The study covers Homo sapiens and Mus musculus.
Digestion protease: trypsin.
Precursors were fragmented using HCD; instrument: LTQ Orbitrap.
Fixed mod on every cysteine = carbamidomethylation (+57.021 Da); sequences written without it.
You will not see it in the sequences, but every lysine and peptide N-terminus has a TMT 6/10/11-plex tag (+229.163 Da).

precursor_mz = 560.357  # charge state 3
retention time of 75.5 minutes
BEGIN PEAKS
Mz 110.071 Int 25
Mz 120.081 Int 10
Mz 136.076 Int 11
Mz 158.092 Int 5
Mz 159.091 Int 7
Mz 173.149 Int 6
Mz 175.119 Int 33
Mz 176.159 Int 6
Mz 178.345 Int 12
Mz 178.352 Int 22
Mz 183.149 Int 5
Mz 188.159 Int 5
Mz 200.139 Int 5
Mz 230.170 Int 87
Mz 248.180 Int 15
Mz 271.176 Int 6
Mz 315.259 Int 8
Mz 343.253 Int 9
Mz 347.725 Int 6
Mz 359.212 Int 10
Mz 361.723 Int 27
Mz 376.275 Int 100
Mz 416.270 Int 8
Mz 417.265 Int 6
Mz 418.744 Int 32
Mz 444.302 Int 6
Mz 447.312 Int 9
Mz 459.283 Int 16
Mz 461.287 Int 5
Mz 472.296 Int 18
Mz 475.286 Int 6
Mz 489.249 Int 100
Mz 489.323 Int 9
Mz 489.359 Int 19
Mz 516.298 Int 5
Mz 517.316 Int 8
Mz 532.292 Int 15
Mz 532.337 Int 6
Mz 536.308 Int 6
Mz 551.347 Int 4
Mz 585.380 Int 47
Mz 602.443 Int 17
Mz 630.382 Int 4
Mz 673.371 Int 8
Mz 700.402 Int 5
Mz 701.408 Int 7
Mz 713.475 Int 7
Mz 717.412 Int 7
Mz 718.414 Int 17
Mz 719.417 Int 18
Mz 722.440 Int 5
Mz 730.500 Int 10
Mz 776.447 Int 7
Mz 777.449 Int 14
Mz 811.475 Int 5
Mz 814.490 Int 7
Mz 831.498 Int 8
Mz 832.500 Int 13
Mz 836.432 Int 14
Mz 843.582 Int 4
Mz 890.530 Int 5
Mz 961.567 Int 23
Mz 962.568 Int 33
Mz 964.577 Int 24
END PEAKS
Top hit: ELLHNIQLLK
Match probability: 0.50
Close rivals: EILHNIQLLK (0.50)
Mass alone cannot separate the I and L versions.
Identified fragments (best match): 110.07 -> Imm-H, 230.17 -> intact tag, 359.21 -> b1, 361.72 -> b4++, 376.28 -> y1, 418.74 -> b5++, 444.30 -> a2, 472.30 -> b2, 475.29 -> b6++, 489.36 -> y2, 585.38 -> b3, 602.44 -> y3, 713.48 -> y4-NH3, 722.44 -> b4, 730.50 -> y4, 843.58 -> y5